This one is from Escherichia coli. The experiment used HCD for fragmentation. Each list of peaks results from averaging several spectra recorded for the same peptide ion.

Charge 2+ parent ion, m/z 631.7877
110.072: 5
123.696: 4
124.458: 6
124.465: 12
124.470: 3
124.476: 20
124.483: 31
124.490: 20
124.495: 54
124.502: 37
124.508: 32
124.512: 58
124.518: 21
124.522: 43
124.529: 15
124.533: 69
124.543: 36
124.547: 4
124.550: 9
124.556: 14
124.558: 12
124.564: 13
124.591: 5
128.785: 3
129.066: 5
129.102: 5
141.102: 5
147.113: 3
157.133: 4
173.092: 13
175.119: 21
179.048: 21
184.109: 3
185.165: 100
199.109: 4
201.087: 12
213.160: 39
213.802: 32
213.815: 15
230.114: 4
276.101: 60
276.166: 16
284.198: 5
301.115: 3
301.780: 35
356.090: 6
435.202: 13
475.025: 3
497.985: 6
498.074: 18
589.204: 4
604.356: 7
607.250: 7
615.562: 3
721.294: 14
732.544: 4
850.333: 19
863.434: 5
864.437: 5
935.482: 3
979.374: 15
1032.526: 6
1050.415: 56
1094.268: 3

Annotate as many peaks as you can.
175.119 is y1 +R, 435.202 is y3 +ME, 607.250 is y5 +GD, 721.294 is y6 +N, 850.333 is y7 +E, 979.374 is y8 +E, 1050.415 is y9 +A, 213.160 is b2 +VI, 284.198 is b3 +A, 185.165 is a2, 301.115 is int ENG

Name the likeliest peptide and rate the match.
VIAEENGDMER
Match confidence: 99%

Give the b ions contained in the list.
b2 and b3.

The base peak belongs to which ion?
The signal at m/z 185.165 is annotated a2: the first 2 residues (VI), charge 1+, minus CO.

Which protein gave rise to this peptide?
Metalloprotease PmbA (pmbA, P0AFK0), residues 193 to 203.

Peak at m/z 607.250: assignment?
The signal at m/z 607.250 corresponds to y5, namely the last 5 residues (GDMER), charge 1+.